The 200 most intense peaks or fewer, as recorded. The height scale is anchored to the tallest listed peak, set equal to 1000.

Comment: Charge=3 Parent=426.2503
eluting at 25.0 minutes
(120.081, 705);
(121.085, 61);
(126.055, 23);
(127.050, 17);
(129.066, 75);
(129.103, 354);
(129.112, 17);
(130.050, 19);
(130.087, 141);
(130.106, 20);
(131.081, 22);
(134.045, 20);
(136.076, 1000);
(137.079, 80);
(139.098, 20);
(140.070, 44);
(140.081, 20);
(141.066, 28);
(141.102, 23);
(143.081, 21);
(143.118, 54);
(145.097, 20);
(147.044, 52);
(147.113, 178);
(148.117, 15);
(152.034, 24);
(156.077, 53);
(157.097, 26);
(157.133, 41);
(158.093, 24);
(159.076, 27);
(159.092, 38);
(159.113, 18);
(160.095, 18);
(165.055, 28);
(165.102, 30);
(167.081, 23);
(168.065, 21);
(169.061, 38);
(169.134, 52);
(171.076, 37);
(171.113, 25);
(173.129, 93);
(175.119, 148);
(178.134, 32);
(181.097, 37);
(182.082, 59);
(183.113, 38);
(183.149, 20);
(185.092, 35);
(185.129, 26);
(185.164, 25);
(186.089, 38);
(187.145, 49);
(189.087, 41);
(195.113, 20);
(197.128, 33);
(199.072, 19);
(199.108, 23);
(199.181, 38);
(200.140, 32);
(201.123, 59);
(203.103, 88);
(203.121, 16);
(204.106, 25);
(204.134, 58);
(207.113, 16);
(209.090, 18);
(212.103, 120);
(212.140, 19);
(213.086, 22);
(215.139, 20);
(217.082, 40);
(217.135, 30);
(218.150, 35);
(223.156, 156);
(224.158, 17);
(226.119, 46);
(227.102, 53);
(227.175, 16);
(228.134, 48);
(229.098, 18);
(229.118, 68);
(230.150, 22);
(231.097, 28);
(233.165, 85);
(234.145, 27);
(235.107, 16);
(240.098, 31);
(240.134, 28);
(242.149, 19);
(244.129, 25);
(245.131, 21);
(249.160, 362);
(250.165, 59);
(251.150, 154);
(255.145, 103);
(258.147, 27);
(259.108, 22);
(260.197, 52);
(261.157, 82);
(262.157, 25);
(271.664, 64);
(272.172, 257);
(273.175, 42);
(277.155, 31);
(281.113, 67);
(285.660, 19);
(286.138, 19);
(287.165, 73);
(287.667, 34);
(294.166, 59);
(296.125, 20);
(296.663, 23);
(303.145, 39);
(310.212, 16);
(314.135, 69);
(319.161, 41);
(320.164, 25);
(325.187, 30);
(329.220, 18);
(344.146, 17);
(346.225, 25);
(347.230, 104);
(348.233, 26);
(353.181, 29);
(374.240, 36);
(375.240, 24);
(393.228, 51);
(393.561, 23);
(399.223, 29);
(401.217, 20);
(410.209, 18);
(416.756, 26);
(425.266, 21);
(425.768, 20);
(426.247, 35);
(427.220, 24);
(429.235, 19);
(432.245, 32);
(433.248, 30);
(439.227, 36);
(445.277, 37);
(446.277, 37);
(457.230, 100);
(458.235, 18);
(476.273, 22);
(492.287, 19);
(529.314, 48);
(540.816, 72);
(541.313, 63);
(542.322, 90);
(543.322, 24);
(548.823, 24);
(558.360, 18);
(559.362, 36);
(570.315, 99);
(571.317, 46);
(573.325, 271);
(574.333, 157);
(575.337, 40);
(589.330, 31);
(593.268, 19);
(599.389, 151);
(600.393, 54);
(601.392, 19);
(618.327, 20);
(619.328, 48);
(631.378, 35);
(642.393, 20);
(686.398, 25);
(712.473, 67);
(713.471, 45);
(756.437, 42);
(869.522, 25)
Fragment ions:
175.119	y1
272.172	y2
401.217	y3
529.314	y4
642.393	y5
756.437	y6
869.522	y7
492.287	y8^2+
540.816	y9^2+
393.228	y10^3+
197.128	b2
158.093	y1-NH3
255.145	y2-NH3
618.327	b6-NH3
169.134	a2
129.112	immonium R
273.175	y2 isotope
393.561	y10^3+ isotope
541.313	y9^2+ isotope
Rank 1: VPPNINIKEPR
Posterior probability: 80%

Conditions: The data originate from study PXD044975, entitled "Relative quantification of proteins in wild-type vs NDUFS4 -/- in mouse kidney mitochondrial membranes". Organism(s): Mus musculus. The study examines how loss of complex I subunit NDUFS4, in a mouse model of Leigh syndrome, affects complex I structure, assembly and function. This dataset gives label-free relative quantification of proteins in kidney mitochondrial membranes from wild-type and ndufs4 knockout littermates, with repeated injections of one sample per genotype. Sample details: material: kidney mitochondrial membranes; genotype: Ndufs4 knockout (-/-); health: Leigh syndrome model; time: age 4-5 weeks. Digest: trypsin. Mass spectrometer Q Exactive HF, fragmentation HCD.